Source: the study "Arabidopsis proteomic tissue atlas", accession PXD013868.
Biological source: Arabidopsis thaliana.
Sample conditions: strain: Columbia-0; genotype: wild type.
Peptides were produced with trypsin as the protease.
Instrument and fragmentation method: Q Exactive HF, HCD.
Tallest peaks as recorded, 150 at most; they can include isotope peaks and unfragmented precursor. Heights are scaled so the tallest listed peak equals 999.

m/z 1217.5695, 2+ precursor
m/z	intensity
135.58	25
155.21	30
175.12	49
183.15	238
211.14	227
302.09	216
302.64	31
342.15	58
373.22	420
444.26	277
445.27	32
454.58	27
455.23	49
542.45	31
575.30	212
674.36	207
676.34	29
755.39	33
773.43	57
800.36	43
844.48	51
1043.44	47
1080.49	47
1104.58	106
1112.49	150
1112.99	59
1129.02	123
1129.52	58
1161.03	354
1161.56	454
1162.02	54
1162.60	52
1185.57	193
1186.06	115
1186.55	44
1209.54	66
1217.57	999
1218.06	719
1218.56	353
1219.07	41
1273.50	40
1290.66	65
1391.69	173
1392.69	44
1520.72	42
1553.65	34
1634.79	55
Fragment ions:
175.12  y1
373.22  y3
444.26  y4
575.30  y5
674.36  y6
773.43  y7
844.48  y8
1104.58  y10
1290.66  y12
1391.69  y13
1520.72  y14
1634.79  y15
1112.49  y20 2+
1161.03  y21 2+
211.14  b2
455.23  b4
800.36  b7
1043.44  b9
1080.49  y20-CH4SO 2+
1129.02  y21-CH4SO 2+
183.15  a2
1185.57  parent-CH4SO 2+
1217.57  parent 2+
342.15  PPM[Oxidation] internal
1112.99  y20 2+ isotope
1129.52  y21-CH4SO 2+ isotope
1392.69  y13 isotope
Top hit: LPPM[Oxidation]SEENETEGPYAVVMAPTR
Confidence: 99%
Mods: oxidation on M4; Elemental formula: C104H164N26O37S2; Error: +2.1 ppm; Bonds covered: 15 of 21; Observed mass: 2433.124 Da; Order not shown by the fragments: P3-M4, S5-E7, E11-G12, P13-Y14, P20-T21